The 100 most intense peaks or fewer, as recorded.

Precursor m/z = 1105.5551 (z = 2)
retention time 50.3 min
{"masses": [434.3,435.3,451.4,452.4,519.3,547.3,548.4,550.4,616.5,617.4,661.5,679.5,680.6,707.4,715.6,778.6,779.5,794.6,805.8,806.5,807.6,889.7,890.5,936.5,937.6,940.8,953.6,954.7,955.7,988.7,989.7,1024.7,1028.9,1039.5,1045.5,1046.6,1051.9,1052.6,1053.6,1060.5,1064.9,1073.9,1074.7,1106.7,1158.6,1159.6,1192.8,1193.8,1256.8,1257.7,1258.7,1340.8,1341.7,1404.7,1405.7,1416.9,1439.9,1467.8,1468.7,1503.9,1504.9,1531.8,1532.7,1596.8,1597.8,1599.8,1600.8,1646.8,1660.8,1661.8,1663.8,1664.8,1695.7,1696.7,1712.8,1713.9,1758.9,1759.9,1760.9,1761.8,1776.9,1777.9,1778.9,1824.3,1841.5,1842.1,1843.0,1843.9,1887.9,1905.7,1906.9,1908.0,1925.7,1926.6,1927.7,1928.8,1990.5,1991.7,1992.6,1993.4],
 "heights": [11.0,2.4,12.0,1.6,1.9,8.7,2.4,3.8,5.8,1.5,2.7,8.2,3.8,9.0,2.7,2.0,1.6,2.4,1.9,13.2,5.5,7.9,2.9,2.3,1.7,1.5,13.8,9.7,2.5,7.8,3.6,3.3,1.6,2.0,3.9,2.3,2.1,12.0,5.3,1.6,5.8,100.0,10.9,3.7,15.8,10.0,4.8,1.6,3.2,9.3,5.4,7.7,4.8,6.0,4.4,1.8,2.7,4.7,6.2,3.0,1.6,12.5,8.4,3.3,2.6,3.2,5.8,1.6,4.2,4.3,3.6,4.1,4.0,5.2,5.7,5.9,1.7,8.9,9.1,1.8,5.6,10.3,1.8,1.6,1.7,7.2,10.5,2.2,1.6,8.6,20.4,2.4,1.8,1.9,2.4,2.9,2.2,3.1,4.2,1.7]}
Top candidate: (itraq8)-EIC(cam)VM(ox)VGFC(cam)DEVK(itraq8)
Conf.: 99%
Modified residues: an iTRAQ 8-plex tag on the N-terminus, carbamidomethylation on C3, oxidation on M5, carbamidomethylation on C9 and an iTRAQ 8-plex tag on K13 | Elemental formula: C81[13C]14H156N22[15N]2O29S3 | Calculated mass: 2209.1043 Da | Mass error: -3.9 ppm | Explained intensity: 41% | Bonds covered: 11 of 12 | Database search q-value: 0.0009 | Source protein: Prosaposin (Psap, P10960) | Precursor neutral mass: 2209.096 Da | Order not shown by the fragments: G7-F8
Labelled peaks:
434.3 → b1
435.3 → b1 13C
451.4 → y1
452.4 → y1 13C
547.3 → b2
548.4 → b2 13C
550.4 → y2
661.5 → y3-H2O
679.5 → y3 or a3
707.4 → b3
794.6 → y4
806.5 → b4
807.6 → b4 13C
953.6 → b5
954.7 → b5 13C
1052.6 → b6
1053.6 → b6 13C
1158.6 → y7
1159.6 → y7 13C
1256.8 → b8
1257.7 → y8
1258.7 → y8 13C
1404.7 → y9
1405.7 → y9 13C
1503.9 → y10
1504.9 → y10 13C
1531.8 → b10
1532.7 → b10 13C
1660.8 → b11
1661.8 → b11 13C
1663.8 → y11
1664.8 → y11 13C
1758.9 → y12-H2O
1759.9 → b12
1760.9 → b12 13C
1776.9 → y12

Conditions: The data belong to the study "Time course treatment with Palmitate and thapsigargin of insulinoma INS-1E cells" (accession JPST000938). The biological material was derived from Rattus rattus. Sample details: material: INS-1E insulinoma cells; strain: INS-1E. The digest was prepared with trypsin. Instrument: LTQ Orbitrap Velos; fragmentation: CID. Fragment tolerance: 0.5 m/z.